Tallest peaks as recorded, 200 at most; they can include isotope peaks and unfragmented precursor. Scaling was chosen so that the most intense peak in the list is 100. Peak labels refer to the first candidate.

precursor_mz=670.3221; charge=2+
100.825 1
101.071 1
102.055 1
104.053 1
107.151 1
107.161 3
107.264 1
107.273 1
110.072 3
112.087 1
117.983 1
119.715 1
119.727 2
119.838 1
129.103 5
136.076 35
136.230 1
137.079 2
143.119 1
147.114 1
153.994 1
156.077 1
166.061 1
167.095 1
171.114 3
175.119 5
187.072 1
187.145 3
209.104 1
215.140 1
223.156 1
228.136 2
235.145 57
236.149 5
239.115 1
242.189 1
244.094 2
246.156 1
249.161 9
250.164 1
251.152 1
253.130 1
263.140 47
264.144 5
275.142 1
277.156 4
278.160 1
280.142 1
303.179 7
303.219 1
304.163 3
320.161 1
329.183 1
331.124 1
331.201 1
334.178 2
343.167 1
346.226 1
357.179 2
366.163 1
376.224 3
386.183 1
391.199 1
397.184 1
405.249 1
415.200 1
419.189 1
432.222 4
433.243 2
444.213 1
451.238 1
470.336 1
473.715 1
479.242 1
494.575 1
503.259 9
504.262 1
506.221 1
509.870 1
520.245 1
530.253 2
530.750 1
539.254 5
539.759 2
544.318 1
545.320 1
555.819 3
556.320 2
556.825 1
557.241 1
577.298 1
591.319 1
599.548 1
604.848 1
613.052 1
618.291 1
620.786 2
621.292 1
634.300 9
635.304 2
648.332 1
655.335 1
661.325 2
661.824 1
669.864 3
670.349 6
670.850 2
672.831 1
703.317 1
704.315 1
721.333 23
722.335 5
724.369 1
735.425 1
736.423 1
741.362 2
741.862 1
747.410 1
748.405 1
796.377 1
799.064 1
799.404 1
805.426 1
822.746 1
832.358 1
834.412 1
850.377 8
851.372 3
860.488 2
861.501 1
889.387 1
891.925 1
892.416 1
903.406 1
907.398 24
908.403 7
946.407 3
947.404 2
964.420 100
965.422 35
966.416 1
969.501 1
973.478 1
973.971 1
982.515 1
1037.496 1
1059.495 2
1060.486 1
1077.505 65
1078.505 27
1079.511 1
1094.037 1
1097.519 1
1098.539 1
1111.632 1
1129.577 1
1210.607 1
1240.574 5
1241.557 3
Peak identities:
| m/z | ion |
|---|---|
| 175.12 | y_1 +R |
| 246.16 | y_2 +A |
| 303.18 | y_3 +G |
| 432.22 | y_4 +E |
| 503.26 | y_5 +A |
| 634.30 | y_6 +M |
| 721.33 | y_7 +S |
| 850.38 | y_8 +E |
| 907.40 | y_9 +G |
| 964.42 | y_10 +G |
| 1077.51 | y_11 +L |
| 539.25 | y_11++ |
| 1240.57 | y_12 +Y |
| 620.79 | y_12++ |
| 263.14 | b_2 +VY |
| 376.22 | b_3 +L |
| 433.24 | b_4 +G |
| 415.20 | y_4-NH3 |
| 703.32 | y_7-H2O |
| 832.36 | y_8-H2O |
| 889.39 | y_9-H2O |
| 946.41 | y_10-H2O |
| 1059.50 | y_11-H2O |
| 1060.49 | y_11-NH3 |
| 530.25 | y_11-H2O++ |
| 235.15 | a_2 |
| 405.25 | a_4 |
| 143.12 | LG-CO internal |
| 171.11 | LG internal |
| 187.07 | GE internal |
| 228.14 | LGG internal |
| 244.09 | GGE internal |
| 249.16 | YL-CO internal |
| 277.16 | YL internal |
| 331.12 | GGES internal |
| 334.18 | YLG internal |
| 357.18 | LGGE internal |
| 391.20 | YLGG internal |
| 102.06 | imm. E |
| 104.05 | imm. M |
| 112.09 | imm. R-NH3 |
| 136.08 | imm. Y |
| 137.08 | imm. Y 13C |
| 236.15 | a_2 13C |
| 250.16 | YL-CO internal 13C |
| 264.14 | b_2 13C |
| 278.16 | YL internal 13C |
| 504.26 | y_5 13C |
| 530.75 | y_11-H2O++ 13C |
| 539.76 | y_11++ 13C |
| 621.29 | y_12++ 13C |
| 635.30 | y_6 13C |
| 704.32 | y_7-H2O 13C |
| 722.34 | y_7 13C |
| 908.40 | y_9 13C |
| 947.40 | y_10-H2O 13C |
| 965.42 | y_10 13C |
| 1078.51 | y_11 13C |
| 1079.51 | y_11 13C2 |
Peptide: VYLGGESMAEGAR
How sure: 0.99
Mods: none; Elemental formula: C56H90N16O20S; Calculated monoisotopic mass: 1338.6238 Da; Precursor mass error: +4.4 ppm; Explained intensity: 83%; Cleavages seen: 12 of 12; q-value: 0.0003; Protein: Acetyltransferase (SAMN02745219_01243, A0A1M6ELP2); Location: 382-394; Measured neutral mass: 1338.630 Da

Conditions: Sample organism: Desulfofundulus sp. TPOSR. The sample: strain: TPOSR (DSM 110707); genome: GCF_011393055.1; material: cells; treatment: lactate (20 mM) as electron donor; time: mid-exponential phase. enzyme=trypsin. Run on Orbitrap Exploris 480, fragmented with HCD.